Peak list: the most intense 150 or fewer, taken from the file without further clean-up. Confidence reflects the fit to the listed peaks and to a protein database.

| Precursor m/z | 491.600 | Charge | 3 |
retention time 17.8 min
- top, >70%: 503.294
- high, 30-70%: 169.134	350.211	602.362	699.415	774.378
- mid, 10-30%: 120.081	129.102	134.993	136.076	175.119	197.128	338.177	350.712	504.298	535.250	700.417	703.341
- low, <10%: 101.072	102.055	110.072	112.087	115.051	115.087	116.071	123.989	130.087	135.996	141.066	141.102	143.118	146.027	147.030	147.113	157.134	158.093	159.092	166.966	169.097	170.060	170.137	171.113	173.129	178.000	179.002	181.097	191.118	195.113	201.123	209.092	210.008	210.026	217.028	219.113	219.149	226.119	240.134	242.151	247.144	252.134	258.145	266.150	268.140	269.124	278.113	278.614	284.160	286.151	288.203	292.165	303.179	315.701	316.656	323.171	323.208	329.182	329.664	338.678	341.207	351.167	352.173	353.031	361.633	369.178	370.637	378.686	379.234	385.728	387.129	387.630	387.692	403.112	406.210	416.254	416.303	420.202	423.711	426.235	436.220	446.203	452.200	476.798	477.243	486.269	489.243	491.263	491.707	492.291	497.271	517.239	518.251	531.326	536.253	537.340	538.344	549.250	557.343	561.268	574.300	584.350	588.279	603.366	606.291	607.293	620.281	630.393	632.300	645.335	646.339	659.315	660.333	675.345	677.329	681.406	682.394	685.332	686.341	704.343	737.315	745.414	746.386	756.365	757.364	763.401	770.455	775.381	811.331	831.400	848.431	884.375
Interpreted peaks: 101.072 = immonium Q; 102.055 = immonium E; 112.087 = immonium R-NH3; 158.093 = y1-NH3; 175.119 = y1; 197.128 = b2-H2O; 286.151 = y2-NH3; 303.179 = y2; 323.171 = y5++; 341.207 = b6-H2O++; 350.211 = b6++; 350.712 = b6++ M+1; 378.686 = y6-H2O++; 387.692 = y6++; 645.335 = y5; 646.339 = y5 M+1; 681.406 = b6-H2O; 682.394 = b6-NH3; 699.415 = b6; 700.417 = b6 M+1; 756.365 = y6-H2O; 757.364 = y6-H2O M+1; 774.378 = y6; 775.381 = y6 M+1
Ranked matches:
  TITRLNEEVNQR	fair
Observed mass: 1471.778 Da

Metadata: Derived from Homo sapiens. Conditions of this sample: strain: U2OS; material: cells. Protein cleavage by trypsin. Measured on Q Exactive.